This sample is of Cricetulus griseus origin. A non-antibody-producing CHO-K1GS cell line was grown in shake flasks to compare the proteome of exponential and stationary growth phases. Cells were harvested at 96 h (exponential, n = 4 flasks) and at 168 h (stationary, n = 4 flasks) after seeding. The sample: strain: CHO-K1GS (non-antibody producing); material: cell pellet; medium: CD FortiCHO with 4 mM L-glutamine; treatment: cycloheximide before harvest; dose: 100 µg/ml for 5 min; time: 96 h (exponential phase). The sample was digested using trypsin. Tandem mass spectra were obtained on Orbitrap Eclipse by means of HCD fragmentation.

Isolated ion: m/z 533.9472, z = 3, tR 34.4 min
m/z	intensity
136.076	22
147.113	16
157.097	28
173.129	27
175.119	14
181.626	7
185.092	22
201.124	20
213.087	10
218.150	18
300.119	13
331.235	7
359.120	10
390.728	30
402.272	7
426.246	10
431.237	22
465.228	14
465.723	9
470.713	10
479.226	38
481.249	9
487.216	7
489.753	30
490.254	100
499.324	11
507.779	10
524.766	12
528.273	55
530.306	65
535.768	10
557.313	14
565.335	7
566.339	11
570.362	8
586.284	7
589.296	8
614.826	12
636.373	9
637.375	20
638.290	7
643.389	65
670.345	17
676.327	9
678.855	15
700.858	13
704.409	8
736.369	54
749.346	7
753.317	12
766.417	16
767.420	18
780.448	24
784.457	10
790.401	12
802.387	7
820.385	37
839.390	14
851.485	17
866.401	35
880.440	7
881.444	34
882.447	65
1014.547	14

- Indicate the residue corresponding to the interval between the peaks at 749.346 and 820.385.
  The distance between the peaks is 71.039, which fits the residue mass of alanine (A), 71.037.

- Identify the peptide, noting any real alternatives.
  * KDQDVYAHLVQQR (high)

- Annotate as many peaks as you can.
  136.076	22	immonium Y
147.113	16	n/a
157.097	28	n/a
173.129	27	n/a
175.119	14	y(1)
181.626	7	n/a
185.092	22	n/a
201.124	20	n/a
213.087	10	n/a
218.150	18	n/a
300.119	13	n/a
331.235	7	n/a
359.120	10	internal DQD
390.728	30	y(6)^2
402.272	7	n/a
426.246	10	y(7)^2
431.237	22	y(3)
465.228	14	n/a
465.723	9	n/a
470.713	10	b(8)-NH3^2
479.226	38	b(8)^2
481.249	9	n/a
487.216	7	b(4)
489.753	30	n/a
490.254	100	n/a
499.324	11	n/a
507.779	10	y(8)^2
524.766	12	n/a
528.273	55	precursor-NH3^3
530.306	65	y(4)
535.768	10	b(9)^2
557.313	14	y(9)^2
565.335	7	n/a
566.339	11	n/a
570.362	8	n/a
586.284	7	b(5)
589.296	8	n/a
614.826	12	y(10)^2
636.373	9	n/a
637.375	20	n/a
638.290	7	n/a
643.389	65	y(5)
670.345	17	y(11)-NH3^2
676.327	9	n/a
678.855	15	y(11)^2
700.858	13	n/a
704.409	8	n/a
736.369	54	y(12)^2
749.346	7	b(6)
753.317	12	n/a
766.417	16	n/a
767.420	18	n/a
780.448	24	y(6)
784.457	10	n/a
790.401	12	n/a
802.387	7	n/a
820.385	37	b(7)
839.390	14	n/a
851.485	17	y(7)
866.401	35	n/a
880.440	7	n/a
881.444	34	n/a
882.447	65	n/a
1014.547	14	y(8)
Likely also present: SPDEAYAIAK [z=2] - 147.11 is y(1), 185.09 is b(2), 218.15 is y(2), 300.12 is b(3), 331.24 is y(3), 402.27 is y(4), 565.34 is y(5), 636.37 is y(6), 880.44 is y(8)